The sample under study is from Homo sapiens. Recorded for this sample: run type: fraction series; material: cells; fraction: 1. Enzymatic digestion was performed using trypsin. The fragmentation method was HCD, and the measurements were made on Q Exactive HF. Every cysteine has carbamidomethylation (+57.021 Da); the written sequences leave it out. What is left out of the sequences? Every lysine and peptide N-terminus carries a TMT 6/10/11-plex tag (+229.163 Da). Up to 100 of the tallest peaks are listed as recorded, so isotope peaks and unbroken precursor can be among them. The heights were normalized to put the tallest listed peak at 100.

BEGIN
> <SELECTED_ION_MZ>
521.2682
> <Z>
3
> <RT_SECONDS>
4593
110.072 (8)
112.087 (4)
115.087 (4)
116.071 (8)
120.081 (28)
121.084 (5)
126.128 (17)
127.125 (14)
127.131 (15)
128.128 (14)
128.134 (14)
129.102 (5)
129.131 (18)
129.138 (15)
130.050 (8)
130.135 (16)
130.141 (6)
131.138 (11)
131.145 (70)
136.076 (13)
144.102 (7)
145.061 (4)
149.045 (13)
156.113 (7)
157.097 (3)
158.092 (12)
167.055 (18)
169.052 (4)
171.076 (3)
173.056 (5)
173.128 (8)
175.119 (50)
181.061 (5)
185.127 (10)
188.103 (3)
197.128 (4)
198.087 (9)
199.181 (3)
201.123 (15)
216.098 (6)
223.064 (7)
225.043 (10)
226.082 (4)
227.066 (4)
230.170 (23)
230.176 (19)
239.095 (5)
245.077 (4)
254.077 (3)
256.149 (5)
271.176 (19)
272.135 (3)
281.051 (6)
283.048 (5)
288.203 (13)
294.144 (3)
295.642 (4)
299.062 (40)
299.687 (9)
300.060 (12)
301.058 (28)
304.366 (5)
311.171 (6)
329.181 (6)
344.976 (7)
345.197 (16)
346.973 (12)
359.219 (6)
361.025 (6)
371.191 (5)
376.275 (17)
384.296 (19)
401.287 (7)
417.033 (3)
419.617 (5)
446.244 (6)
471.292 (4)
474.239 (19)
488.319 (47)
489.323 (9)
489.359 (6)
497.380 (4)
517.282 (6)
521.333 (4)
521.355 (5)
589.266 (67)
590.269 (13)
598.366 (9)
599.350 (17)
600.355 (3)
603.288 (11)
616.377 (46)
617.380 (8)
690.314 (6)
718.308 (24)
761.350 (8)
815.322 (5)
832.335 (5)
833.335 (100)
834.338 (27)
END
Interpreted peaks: y1 +R 175.119 | y2 +L 288.203 | y3 +I 401.287 | y4 +S 488.319 | y5 +Q 616.377 | b1 +D 345.197 | b2 +E 474.239 | b3 +D 589.266 | b4 +E 718.308 | b5 +D 833.335 | y1-17 158.092 | y2-17 271.176 | y4-17 471.292 | y5-18 598.366 | y5-17 599.350 | y5-18^2 299.687 | b5-18 815.322 | a2 446.244 | a4 690.314 | int. SI-28 173.128 | int. QS-28 188.103 | int. QS-18 198.087 | int. SI 201.123 | int. QS 216.098 | int. ED-18 227.066 | int. ED 245.077 | int. IQS-18 311.171 | int. IQS 329.181 | R-17 immonium 112.087 | intact tag 230.170 | tag reporter 126.128 | tag reporter 127.125 | tag reporter 127.131 | tag reporter 128.128 | tag reporter 128.134 | tag reporter 129.131 | tag reporter 129.138 | tag reporter 130.135 | tag reporter 130.141 | tag reporter 131.138 | tag reporter 131.145 | y4 13C 489.323 | b3 13C 590.269 | y5-17 13C 600.355 | y5 13C 617.380 | b5 13C 834.338
Possible sequences:
1. DEDEDIQSILR - 0.99
Chemical formula: C62[13C]4H109N16[15N]O26; Backbone bonds with an ion: 10 of 10; Protein's organism: Homo sapiens